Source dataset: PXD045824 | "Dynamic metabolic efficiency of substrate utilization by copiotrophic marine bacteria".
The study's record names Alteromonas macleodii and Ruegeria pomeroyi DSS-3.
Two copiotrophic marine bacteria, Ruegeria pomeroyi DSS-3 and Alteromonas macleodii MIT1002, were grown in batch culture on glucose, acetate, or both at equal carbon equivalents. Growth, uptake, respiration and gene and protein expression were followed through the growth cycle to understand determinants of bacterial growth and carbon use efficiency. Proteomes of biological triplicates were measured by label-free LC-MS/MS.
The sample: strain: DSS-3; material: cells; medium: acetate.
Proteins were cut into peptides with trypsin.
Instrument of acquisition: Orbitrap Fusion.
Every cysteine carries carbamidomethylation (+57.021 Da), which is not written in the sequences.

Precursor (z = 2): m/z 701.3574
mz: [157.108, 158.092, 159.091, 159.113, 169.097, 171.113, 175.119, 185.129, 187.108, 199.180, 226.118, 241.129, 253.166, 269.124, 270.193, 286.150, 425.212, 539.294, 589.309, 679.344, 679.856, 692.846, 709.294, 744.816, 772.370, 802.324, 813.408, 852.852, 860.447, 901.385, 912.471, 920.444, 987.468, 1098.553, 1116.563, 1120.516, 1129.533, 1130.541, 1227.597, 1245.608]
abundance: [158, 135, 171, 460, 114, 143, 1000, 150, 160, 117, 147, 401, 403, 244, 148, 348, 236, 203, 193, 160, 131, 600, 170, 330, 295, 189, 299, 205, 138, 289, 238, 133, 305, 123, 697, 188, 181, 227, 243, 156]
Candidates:
  REPVTTEVWER	99%
Molecular formula: C61H96N18O20; Calculated mass: 1400.7048 Da; Error: -3.3 ppm; Species: Ruegeria pomeroyi; Residues the ladder does not order: P3-V4, T5-E7
Peaks accounted for:
y1-H2O	157.108
y1-NH3	158.092
immonium W	159.091
y1	175.119
b2-NH3	269.124
b2	286.150
y4	589.309
precursor-NH3++	692.846
b7	813.408
b8	912.471
y7	920.444
b9	1098.553
y9	1116.563
b10	1227.597
y10	1245.608